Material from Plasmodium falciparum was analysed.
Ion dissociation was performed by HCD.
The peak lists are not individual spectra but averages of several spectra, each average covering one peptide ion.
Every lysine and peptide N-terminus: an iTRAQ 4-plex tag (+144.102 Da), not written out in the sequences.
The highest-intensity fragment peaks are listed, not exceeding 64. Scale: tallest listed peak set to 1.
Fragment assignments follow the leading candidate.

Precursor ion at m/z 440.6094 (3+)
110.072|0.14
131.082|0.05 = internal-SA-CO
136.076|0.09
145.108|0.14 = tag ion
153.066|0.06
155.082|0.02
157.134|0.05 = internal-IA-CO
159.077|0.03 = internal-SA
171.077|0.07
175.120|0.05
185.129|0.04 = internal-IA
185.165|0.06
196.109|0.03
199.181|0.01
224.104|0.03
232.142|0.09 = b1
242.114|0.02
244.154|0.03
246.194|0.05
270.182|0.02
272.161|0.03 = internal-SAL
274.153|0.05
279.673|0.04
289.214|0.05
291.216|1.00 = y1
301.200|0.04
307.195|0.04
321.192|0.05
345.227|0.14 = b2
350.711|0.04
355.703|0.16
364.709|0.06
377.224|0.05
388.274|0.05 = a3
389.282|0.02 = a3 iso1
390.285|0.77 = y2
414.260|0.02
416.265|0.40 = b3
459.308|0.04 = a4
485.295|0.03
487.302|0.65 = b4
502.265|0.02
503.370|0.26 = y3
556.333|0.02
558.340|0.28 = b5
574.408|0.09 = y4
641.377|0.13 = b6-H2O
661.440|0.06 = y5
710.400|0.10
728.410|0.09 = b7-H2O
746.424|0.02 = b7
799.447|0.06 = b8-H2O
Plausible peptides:
* SIAAATSALVK (0.99)
Elemental formula: C53[13C]6H106N14[15N]2O17; Monoisotopic mass: 1318.8064 Da; Cleavages seen: 10 of 10; Residues the ladder does not order: none